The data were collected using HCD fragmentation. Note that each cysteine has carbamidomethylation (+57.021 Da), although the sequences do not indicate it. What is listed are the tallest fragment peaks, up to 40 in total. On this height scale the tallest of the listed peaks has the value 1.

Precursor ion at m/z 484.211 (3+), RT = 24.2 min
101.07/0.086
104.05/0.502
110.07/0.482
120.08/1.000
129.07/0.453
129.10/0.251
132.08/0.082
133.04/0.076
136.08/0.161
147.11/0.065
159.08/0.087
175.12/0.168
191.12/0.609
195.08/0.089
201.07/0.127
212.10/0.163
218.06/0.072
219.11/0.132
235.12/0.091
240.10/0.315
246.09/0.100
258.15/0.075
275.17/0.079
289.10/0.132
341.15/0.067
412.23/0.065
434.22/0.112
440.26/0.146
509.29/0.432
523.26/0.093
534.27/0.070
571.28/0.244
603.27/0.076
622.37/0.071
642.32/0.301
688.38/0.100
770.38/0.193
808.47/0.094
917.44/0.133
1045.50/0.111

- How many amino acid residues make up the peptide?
  A total of 12 residues.

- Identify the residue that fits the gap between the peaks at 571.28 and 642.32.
  The spacing of 71.04 matches alanine (A), whose residue mass is 71.04.

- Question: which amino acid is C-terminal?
  Arginine, R.

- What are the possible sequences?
  MNCGAFQAHQMR
Reliability: secure, 99%
Not ruled out: nothing close

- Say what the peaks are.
  immonium Q (101.07); immonium M (104.05); immonium H (110.07); immonium F (120.08); internal GA (129.07); immonium C(cam) (133.04); y1 (175.12); internal AF-CO (191.12); internal CG (218.06); internal AF (219.11); b2 (246.09); internal CGA (289.10); y3 (434.22); y9++ (523.26); y4 (571.28); y10++ (603.27); y5 (642.32); y6 (770.38); y7 (917.44); y9 (1045.50)